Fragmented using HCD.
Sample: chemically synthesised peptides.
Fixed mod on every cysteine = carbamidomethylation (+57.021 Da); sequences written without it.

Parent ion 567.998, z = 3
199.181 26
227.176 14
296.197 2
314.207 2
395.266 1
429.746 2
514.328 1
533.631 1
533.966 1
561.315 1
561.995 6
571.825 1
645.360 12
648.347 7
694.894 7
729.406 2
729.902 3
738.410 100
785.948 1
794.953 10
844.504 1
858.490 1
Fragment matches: 561.32 = y4, 648.35 = y5 +S, 858.49 = y7 +PL, 429.75 = y7 2+, 571.83 = y9 2+ +RQ, 645.36 = y10 2+ +F, 694.89 = y11 2+ +V, 738.41 = y12 2+ +S, 794.95 = y13 2+ +L, 227.18 = b2 +LL, 314.21 = b3 +S, 844.50 = b7, 729.41 = y12-H2O 2+, 729.90 = y12-NH3 2+, 785.95 = y13-H2O 2+, 296.20 = b3-H2O, 395.27 = b4-H2O, 199.18 = a2, 562.00 = prec-H2O 3+
Putative IDs:
1. LLSVFRQPLSSLWR (confidence 99%)
PTMs: none | Molecular formula: C80H128N22O19 | Monoisotopic mass: 1700.9726 Da | Bonds covered: 8 of 13 | Precursor neutral mass: 1700.972 Da | Order taken from the database: R6-Q7, P8-L9, S11-R14